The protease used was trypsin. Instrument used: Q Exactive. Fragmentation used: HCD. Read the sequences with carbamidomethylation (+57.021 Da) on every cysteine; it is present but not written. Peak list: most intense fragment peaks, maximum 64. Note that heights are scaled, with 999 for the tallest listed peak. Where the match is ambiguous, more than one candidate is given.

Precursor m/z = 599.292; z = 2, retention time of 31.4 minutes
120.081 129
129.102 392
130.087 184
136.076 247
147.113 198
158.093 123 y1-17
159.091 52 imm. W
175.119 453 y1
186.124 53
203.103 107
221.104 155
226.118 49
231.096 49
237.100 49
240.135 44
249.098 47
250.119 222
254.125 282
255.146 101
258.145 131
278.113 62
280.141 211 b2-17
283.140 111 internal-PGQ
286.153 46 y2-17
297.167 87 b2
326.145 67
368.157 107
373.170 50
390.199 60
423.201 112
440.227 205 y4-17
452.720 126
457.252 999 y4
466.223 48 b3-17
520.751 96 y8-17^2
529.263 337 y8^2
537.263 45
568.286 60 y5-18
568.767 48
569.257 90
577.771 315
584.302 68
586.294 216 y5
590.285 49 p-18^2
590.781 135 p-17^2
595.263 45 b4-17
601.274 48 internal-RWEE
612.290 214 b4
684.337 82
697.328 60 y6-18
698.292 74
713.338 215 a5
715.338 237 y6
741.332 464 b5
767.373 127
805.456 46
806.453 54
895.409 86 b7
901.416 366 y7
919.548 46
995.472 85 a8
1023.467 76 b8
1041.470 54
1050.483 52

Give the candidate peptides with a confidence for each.
(+26)-NRWEEPGQR (prob. 90%)